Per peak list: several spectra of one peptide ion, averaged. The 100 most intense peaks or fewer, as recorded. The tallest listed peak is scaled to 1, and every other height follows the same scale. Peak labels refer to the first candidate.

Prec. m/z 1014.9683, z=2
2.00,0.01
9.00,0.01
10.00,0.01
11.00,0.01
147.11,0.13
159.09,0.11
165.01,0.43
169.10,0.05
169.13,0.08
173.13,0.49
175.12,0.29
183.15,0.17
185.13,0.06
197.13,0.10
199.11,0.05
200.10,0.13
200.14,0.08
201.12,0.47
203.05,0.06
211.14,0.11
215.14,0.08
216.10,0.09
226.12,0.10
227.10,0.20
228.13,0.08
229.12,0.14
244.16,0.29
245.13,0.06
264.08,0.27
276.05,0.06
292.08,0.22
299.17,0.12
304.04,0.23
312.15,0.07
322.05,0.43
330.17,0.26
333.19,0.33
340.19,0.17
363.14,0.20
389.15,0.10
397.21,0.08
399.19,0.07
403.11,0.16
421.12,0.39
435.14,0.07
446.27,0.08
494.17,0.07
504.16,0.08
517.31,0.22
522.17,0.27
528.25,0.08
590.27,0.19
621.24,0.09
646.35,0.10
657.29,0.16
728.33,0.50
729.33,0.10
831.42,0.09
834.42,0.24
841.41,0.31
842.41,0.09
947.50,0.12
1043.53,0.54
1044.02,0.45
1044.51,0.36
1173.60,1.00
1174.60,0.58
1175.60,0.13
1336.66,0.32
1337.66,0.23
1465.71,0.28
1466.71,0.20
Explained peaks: 147.11 is y1 +K | 333.19 is y2 +W | 446.27 is y3 +I | 517.31 is y4 +A | 646.35 is y5 +E | 834.42 is y7 +GM | 947.50 is y8 +L | 1173.60 is y10 +PE | 1336.66 is y11 +Y | 1465.71 is y12 +E | 201.12 is b2 +SL | 330.17 is b3 +E | 312.15 is b3-H2O | 173.13 is a2 | 340.19 is int. PEL | 389.15 is int. GMEA | 397.21 is int. PELG | 528.25 is int. PELGM | 657.29 is int. PELGME | 159.09 is Imm-W | 1174.60 is y10 13C | 1175.60 is y10 13C2 | 1337.66 is y11 13C | 1466.71 is y12 13C
Possible sequences:
- SLEC(+31.99)VEYPELGMEAIWK (99%)
Molecular formula: C90H137N19O30S2 | Theoretical neutral mass: 2027.9220 Da | Cleavages seen: 12 of 16 | Protein: Fumarate hydratase class I, aerobic (fumA, P0AC33) | Protein positions: 499-515 | Order not shown by the fragments: S1-L2, C4-V5, P8-E9, G11-M12

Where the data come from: Species sampled: Escherichia coli. Peptide fragmentation: HCD.